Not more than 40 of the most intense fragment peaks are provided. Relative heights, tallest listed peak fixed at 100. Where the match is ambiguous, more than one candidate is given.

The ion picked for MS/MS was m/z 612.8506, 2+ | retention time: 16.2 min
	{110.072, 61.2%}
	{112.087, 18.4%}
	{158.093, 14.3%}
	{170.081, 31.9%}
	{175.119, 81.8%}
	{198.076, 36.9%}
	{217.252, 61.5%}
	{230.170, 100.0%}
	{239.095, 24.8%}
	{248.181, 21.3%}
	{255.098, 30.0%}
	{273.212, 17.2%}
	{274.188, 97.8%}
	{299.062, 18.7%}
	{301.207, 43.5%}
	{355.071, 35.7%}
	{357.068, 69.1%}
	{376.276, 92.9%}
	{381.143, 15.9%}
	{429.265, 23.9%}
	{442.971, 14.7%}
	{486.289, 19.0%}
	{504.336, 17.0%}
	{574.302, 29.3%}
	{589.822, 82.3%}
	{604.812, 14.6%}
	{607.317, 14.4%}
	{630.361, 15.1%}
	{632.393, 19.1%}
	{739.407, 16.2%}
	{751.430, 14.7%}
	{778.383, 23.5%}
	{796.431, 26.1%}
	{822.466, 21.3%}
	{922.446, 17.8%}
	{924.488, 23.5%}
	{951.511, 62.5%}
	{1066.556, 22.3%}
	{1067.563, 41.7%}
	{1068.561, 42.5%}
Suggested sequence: [+229.1629]-AQGPPAAEVR (prob. 0.99)
Modified residues: a TMT 6/10/11-plex tag on the N-terminus | Formula: C50[13C]4H90N15[15N]O16 | Error: +3.4 ppm | Matched intensity: 40% | Backbone bonds with an ion: 7 of 9 | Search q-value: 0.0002 | Measured neutral mass: 1223.687 Da | Order taken from the database: P4-A6
Peak annotations: y1 +R = 175.119; y2 +V = 274.188; y7 = 739.407; y8 +G = 796.431; y9 +Q = 924.488; b1 +[+229.1629]-A = 301.207; b2 +Q = 429.265; b3 +G = 486.289; b6 +PPA = 751.430; b7 +A = 822.466; b8 +E = 951.511; y1-NH3 = 158.093; a1 = 273.212; immonium R-NH3 = 112.087; intact tag = 230.170

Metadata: Species: Rattus norvegicus. Experimental condition: material: adenohypophysis; multiplexed conditions: negative control and GnRH (gonadorelin) treated. Peptides were generated by digestion with trypsin. Acquisition details: instrument Q Exactive HF, fragmentation HCD.